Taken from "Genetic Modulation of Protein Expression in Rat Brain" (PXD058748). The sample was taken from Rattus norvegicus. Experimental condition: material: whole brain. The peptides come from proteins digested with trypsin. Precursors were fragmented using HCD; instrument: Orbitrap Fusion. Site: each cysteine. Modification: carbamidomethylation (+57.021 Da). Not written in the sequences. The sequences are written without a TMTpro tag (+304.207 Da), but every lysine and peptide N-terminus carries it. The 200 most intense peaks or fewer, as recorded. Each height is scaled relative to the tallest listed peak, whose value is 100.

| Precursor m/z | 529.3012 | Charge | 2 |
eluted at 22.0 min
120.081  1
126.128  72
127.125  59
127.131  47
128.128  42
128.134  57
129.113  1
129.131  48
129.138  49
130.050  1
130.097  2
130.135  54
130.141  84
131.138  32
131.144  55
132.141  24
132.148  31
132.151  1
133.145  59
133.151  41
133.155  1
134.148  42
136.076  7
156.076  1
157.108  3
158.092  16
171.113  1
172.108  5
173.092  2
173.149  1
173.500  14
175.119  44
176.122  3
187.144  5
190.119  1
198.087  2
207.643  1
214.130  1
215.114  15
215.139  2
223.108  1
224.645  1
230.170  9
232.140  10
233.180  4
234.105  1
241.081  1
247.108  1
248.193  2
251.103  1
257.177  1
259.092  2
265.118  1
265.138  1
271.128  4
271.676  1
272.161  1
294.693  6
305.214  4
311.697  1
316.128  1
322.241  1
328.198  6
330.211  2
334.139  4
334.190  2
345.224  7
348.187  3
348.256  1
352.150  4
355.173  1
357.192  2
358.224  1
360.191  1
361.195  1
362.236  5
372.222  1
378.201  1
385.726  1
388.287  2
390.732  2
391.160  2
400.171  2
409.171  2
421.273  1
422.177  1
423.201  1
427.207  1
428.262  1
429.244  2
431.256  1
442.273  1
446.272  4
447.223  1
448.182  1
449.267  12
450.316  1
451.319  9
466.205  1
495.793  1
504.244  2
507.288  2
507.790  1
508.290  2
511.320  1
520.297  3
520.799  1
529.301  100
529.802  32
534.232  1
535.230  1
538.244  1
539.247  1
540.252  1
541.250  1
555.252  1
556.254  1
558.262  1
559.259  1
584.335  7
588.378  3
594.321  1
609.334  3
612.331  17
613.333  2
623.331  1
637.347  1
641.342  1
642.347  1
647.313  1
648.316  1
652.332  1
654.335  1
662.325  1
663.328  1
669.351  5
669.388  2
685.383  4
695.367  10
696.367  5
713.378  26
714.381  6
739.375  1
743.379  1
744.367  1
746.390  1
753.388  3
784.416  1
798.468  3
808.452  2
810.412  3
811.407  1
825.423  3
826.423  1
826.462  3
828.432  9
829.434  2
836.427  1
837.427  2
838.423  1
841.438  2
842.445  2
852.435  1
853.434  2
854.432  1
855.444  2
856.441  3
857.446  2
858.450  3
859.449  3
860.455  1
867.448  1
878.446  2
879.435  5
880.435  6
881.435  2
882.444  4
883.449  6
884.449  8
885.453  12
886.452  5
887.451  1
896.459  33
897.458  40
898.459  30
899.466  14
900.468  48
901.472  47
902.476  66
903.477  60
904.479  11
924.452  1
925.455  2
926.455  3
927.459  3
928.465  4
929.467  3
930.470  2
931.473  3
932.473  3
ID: GSYTIGR, probability 50% or GSYTLGR, probability 50%
The I/L forms fit the peaks equally well.
Fragment assignments (best match):
  175.119 y1
  232.140 y2
  345.224 y3
  446.272 y4
  609.334 y5
  362.236 b1
  449.267 b2
  612.331 b3
  713.378 b4
  826.462 b5
  157.108 y1-H2O
  158.092 y1-NH3
  214.130 y2-H2O
  215.114 y2-NH3
  328.198 y3-NH3
  428.262 y4-H2O
  429.244 y4-NH3
  431.256 b2-H2O
  594.321 b3-H2O
  695.367 b4-H2O
  808.452 b5-H2O
  421.273 a2
  584.335 a3
  685.383 a4
  798.468 a5
  520.297 precursor-H2O++
  529.301 precursor++
  272.161 internal-TIG
  334.139 internal-SYT-H2O
  352.150 internal-SYT
  360.191 internal-YTI-H2O
  378.201 internal-YTI
  129.113 imm(R)
  136.076 imm(Y)
  305.214 cleaved tag
  126.128 tag reporter
  127.125 tag reporter
  127.131 tag reporter
  128.128 tag reporter
  128.134 tag reporter
  129.131 tag reporter
  129.138 tag reporter
  130.135 tag reporter
  130.141 tag reporter
  131.138 tag reporter
  131.144 tag reporter
  132.141 tag reporter
  132.148 tag reporter
  132.151 tag reporter
  133.145 tag reporter
  133.151 tag reporter
  133.155 tag reporter
  134.148 tag reporter
  176.122 y1 isotope
  520.799 precursor-H2O++ isotope
  529.802 precursor++ isotope
  613.333 b3 isotope
  696.367 b4-H2O isotope
  714.381 b4 isotope